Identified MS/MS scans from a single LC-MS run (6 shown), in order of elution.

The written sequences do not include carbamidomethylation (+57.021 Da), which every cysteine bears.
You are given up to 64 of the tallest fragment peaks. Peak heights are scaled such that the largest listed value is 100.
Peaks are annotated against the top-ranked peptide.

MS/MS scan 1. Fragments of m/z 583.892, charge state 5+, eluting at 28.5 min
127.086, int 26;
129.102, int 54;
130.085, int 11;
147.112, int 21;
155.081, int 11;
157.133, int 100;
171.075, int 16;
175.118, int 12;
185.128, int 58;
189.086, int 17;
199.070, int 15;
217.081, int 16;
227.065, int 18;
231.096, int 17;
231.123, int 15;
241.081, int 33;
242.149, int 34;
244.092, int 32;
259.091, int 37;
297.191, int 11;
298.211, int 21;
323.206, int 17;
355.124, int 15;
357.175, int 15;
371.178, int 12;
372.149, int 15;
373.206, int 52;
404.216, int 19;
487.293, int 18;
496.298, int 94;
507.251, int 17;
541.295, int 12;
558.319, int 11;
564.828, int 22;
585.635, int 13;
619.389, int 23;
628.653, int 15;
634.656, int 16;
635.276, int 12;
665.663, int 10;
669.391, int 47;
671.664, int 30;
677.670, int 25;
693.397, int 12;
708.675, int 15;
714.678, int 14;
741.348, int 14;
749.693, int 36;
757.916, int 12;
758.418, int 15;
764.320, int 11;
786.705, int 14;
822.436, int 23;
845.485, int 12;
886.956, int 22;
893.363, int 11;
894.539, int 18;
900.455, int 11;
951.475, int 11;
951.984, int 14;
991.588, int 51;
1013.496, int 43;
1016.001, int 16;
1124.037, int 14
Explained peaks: 147.112 y1+, 373.206 y3+, 669.391 y6+, 894.539 y8+, 991.588 y9+, 496.298 y9++, 564.828 y10++, 693.397 y12++, 757.916 y13++, 822.436 y14++, 886.956 y15++, 951.475 y16++, 634.656 y16+++, 1016.001 y17++, 677.670 y17+++, 185.128 b2+, 298.211 b3+, 541.295 b5+, 129.102 y1-H2O+, 130.085 y1-NH3+, 242.149 y4-H2O++, 487.293 y9-H2O++, 157.133 a2+, 189.086 internal SE-CO, 199.070 internal SE-H2O, 217.081 internal SE, 231.096 internal EE-CO, 241.081 internal EE-H2O, 244.092 internal QD, 259.091 internal EE, 297.191 internal KPA, 323.206 internal PPK, 357.175 internal IQD, 372.149 internal QDQ, 619.389 internal PPKPAK, 758.418 y13++ M+1, 951.984 y16++ M+1
Likeliest peptide: ALIQDQSEEEEEEEKHPPKPAKPEK 99%
Chemical formula: C125H199N33O47
Organism: Homo sapiens
Order not shown by the fragments: A1-L2, Q4-D5, Q6-E8, E14-K15, P18-K19, P20-K22, P23-E24

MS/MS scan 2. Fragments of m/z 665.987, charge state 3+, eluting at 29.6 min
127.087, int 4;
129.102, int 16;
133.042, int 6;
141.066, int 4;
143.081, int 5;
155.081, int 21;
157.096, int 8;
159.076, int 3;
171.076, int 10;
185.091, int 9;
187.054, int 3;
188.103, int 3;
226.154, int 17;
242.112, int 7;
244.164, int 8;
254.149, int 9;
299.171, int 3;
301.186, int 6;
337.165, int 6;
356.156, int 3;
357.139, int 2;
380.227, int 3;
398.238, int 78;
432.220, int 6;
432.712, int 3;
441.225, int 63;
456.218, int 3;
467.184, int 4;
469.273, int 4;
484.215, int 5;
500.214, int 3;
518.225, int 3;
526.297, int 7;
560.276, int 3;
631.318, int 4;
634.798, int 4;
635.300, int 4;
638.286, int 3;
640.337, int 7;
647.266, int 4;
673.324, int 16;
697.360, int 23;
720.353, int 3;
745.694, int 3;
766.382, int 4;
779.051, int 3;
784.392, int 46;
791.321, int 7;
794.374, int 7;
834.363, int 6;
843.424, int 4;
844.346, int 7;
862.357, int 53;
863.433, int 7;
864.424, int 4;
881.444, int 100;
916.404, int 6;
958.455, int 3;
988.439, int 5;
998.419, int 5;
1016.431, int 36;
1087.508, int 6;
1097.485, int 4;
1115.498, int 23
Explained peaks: 244.164 y2+, 301.186 y3+, 398.238 y4+, 469.273 y5+, 526.297 y6+, 640.337 y7+, 697.360 y8+, 784.392 y9+, 881.444 y10+, 441.225 y10++, 518.225 b4+, 647.266 b5+, 791.321 b7+, 862.357 b8+, 1016.431 b10+, 1115.498 b11+, 129.102 y1-H2O+, 226.154 y2-H2O+, 380.227 y4-H2O+, 766.382 y9-H2O+, 863.433 y10-H2O+, 864.424 y10-NH3+, 432.220 y10-H2O++, 432.712 y10-NH3++, 500.214 b4-H2O+, 844.346 b8-H2O+, 998.419 b10-H2O+, 1097.485 b11-H2O+, 834.363 a8+, 988.439 a10+, 1087.508 a11+, 127.087 internal PG-CO, 155.081 internal PG, 157.096 internal GV, 185.091 internal PS, 242.112 internal PSG, 254.149 internal PGV, 356.156 internal PSGN, 484.215 internal PSGNGA
Likeliest peptide: KMEEESGAPGVPSGNGAPGPK 99%
Chemical formula: C83H134N24O31S
Organism: Homo sapiens
Order not shown by the fragments: K1-E4, S6-G7, P9-G10, P20-K21

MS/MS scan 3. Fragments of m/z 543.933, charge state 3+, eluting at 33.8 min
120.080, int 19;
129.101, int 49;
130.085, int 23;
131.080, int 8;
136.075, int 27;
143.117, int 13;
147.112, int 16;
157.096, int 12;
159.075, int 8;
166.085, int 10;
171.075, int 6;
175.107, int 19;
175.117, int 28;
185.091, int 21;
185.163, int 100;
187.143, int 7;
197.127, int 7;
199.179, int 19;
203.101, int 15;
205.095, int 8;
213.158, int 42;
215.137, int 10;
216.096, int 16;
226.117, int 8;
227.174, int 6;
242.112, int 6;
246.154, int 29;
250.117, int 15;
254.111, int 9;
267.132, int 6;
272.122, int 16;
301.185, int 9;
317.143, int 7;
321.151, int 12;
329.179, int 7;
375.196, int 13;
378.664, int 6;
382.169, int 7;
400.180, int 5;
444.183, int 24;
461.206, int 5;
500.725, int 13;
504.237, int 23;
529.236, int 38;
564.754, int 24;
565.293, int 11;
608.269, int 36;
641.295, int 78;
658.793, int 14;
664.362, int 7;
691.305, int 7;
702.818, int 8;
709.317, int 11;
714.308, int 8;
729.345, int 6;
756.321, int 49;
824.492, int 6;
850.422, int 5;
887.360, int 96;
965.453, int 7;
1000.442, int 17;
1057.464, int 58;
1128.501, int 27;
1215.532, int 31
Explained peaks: 175.117 y1+, 246.154 y2+, 375.196 y3+, 504.237 y4+, 641.295 y5+, 321.151 y5++, 756.321 y6+, 378.664 y6++, 887.360 y7+, 444.183 y7++, 1000.442 y8+, 500.725 y8++, 1057.464 y9+, 529.236 y9++, 1128.501 y10+, 564.754 y10++, 1215.532 y11+, 608.269 y11++, 658.793 y12++, 709.317 y13++, 213.158 b2+, 185.163 a2+, 131.080 internal SA-CO, 159.075 internal SA, 175.107 internal TT-CO, 185.091 internal TT-H2O, 187.143 internal LT-CO, 197.127 internal LT-H2O, 203.101 internal TT, 215.137 internal LT, 216.096 internal SAG, 317.143 internal TSAG, 329.179 internal SAGI
Likeliest peptide: VLTTSAGIMDHEEAR 99%
Chemical formula: C67H112N20O25S
Organism: Homo sapiens
Order not shown by the fragments: V1-L2

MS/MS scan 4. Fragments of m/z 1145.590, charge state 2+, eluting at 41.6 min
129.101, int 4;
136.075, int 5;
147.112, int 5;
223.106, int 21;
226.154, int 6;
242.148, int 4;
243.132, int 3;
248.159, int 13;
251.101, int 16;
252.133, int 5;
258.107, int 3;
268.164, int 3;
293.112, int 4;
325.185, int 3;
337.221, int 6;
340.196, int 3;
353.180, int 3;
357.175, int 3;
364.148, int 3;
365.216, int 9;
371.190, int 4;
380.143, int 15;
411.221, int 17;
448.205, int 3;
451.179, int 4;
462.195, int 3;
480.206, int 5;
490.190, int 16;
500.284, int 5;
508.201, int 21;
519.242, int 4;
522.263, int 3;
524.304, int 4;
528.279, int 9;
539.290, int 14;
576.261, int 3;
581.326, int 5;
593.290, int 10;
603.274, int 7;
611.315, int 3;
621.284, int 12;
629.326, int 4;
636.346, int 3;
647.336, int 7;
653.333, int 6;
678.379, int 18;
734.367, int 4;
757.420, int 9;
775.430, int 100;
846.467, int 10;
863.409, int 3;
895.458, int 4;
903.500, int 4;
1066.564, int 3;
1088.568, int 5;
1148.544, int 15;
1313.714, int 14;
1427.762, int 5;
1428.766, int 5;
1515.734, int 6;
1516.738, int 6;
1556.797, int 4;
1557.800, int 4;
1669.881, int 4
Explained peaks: 147.112 y1+, 248.159 y2+, 411.221 y3+, 524.304 y4+, 581.326 y5+, 678.379 y6+, 775.430 y7+, 846.467 y8+, 1088.568 y10+, 1313.714 y12+, 1427.762 y13+, 1556.797 y14+, 1669.881 y15+, 251.101 b2+, 380.143 b3+, 451.179 b4+, 508.201 b5+, 621.284 b6+, 734.367 b7+, 863.409 b8+, 1515.734 b14+, 129.101 y1-H2O+, 757.420 y7-H2O+, 490.190 b5-H2O+, 603.274 b6-H2O+, 593.290 b11-NH3++, 223.106 a2+, 480.206 a5+, 226.154 internal PK, 242.148 internal AGI, 243.132 internal LE, 252.133 internal PPG, 258.107 internal EAG, 268.164 internal PGL, 293.112 internal YE, 340.196 internal NPK, 357.175 internal LEN, 364.148 internal YEA, 365.216 internal PPGL, 371.190 internal EAGI, 528.279 internal PPGLY, 539.290 internal PKNQA, 629.326 internal PPGLYT, 636.346 internal PKNQAP, 136.075 Imm-Y, 1428.766 y13+ M+1, 1516.738 b14+ M+1, 1557.800 y14+ M+1
Likeliest peptide: SYEAGILENPKNQAPPGLYTK 99%
Chemical formula: C103H160N26O33
Organism: Homo sapiens
Order not shown by the fragments: S1-Y2, P10-K11, N12-Q13

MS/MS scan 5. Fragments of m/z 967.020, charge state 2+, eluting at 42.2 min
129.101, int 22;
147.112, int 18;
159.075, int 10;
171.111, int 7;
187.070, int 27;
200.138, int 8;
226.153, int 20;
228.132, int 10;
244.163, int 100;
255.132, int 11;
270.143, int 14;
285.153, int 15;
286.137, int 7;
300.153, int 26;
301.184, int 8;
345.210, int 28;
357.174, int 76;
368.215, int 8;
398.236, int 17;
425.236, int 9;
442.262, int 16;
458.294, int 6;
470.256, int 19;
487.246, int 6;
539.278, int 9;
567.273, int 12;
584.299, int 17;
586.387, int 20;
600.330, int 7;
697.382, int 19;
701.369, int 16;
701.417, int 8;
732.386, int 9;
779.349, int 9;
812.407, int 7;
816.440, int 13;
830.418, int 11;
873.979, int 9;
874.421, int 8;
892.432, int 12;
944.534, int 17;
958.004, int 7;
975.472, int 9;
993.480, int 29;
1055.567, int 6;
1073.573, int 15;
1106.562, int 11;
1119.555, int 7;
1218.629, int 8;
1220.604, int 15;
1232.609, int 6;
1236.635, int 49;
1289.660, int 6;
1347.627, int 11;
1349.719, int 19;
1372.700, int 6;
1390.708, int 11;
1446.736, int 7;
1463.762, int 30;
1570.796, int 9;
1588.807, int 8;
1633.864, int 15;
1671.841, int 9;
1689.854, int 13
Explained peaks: 147.112 y1+, 244.163 y2+, 345.210 y3+, 458.294 y4+, 586.387 y5+, 701.417 y6+, 816.440 y7+, 944.534 y8+, 1073.573 y9+, 1236.635 y10+, 1349.719 y11+, 1463.762 y12+, 732.386 y12++, 1633.864 y14+, 873.979 y15++, 187.070 b2+, 300.153 b3+, 357.174 b4+, 470.256 b5+, 584.299 b6+, 697.382 b7+, 1232.609 b11+, 1347.627 b12+, 1588.807 b14+, 1689.854 b15+, 129.101 y1-H2O+, 226.153 y2-H2O+, 1055.567 y9-H2O+, 1218.629 y10-H2O+, 1446.736 y12-NH3+, 567.273 b6-NH3+, 1570.796 b14-H2O+, 1671.841 b15-H2O+, 159.075 a2+, 442.262 a5+, 958.004 prec-H2O++, 171.111 internal LG, 200.138 internal LN-CO, 228.132 internal LN, 285.153 internal GLN, 398.236 internal LGLN, 487.246 internal KDDK
Likeliest peptide: DALGLNIYEKDDKLTPK 99%
Chemical formula: C86H141N21O29
Organism: Homo sapiens
Order not shown by the fragments: D1-A2

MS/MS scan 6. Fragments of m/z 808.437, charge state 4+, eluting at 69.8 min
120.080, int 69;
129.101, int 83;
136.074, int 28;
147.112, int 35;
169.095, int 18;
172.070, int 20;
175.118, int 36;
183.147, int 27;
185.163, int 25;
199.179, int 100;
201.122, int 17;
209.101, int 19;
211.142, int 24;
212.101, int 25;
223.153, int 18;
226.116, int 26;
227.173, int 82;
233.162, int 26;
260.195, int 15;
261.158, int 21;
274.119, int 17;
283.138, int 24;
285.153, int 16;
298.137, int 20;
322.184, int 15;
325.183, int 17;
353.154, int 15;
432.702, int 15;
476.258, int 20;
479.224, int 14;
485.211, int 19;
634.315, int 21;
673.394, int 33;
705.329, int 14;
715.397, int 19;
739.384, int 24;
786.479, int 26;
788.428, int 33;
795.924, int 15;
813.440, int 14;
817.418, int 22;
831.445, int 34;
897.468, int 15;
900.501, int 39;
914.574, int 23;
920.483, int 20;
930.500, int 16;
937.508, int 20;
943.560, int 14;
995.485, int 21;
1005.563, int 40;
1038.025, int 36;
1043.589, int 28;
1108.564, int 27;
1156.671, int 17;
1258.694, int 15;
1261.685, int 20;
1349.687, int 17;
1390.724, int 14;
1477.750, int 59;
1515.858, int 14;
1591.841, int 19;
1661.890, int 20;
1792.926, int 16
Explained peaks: 175.118 y1+, 673.394 y6+, 786.479 y7+, 914.574 y8+, 1261.685 y11+, 1390.724 y12+, 1477.750 y13+, 739.384 y13++, 795.924 y14++, 1661.890 y15+, 831.445 y15++, 1792.926 y16+, 1038.025 y19++, 227.173 b2+, 1043.589 b9+, 1156.671 b10+, 199.179 a2+, 274.119 internal AMA, 283.138 internal PNA, 325.183 internal LPN, 120.080 Imm-F
Likeliest peptide: LLLFANKQDLPNAMAISEMTDKLGLQSLR 90%
Chemical formula: C142H240N38O43S2
Organism: Homo sapiens
Order not shown by the fragments: L3-D9, P11-A13, M19-D21, G24-L28

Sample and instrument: Source species: Homo sapiens. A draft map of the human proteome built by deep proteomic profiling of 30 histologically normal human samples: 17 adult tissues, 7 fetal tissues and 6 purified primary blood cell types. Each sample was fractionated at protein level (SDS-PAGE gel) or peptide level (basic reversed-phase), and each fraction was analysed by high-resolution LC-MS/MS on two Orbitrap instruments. Sample details: clinical group: histologically normal; time: fetal; material: liver; extract: basic reversed-phase peptide fractionation; method: basic reversed-phase fractionation, LTQ Orbitrap Elite; fraction: 04. Spectra were acquired by HCD fragmentation.